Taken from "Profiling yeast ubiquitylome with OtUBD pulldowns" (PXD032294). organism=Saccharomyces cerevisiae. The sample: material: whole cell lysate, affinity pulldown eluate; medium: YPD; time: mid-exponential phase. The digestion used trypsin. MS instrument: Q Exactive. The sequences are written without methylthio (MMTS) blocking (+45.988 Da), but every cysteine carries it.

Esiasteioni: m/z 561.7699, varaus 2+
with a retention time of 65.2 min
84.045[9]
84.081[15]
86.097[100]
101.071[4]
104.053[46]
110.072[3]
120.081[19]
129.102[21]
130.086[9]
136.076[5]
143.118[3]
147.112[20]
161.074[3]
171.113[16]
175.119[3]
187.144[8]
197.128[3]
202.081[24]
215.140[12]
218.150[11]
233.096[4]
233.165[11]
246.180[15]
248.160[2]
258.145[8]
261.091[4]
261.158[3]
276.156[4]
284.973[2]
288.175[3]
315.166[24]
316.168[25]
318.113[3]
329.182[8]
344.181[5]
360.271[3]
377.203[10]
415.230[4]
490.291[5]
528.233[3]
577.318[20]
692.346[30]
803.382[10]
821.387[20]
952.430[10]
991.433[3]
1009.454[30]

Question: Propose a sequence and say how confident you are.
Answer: LGMEN(deam)SLTEK [0.99]

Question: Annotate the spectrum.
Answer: 147.11 (y1); 276.16 (y2); 377.20 (y3); 490.29 (y4); 577.32 (y5); 692.35 (y6); 821.39 (y7); 952.43 (y8); 1009.45 (y9); 171.11 (b2); 129.10 (y1-H2O); 130.09 (y1-NH3); 258.15 (y2-H2O); 803.38 (y7-H2O); 991.43 (y9-H2O); 143.12 (a2); 187.14 (int LT-CO); 197.13 (int LT-H2O); 215.14 (int LT); 233.10 (int ME-CO); 261.09 (int ME); 318.11 (int GME); 344.18 (int LTE); 84.05 (immonium E-H2O); 84.08 (immonium K-NH3); 86.10 (immonium L/I); 104.05 (immonium M)

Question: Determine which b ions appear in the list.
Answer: b2.

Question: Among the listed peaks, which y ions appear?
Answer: y1, y2, y3, y4, y5, y6, y7, y8 and y9.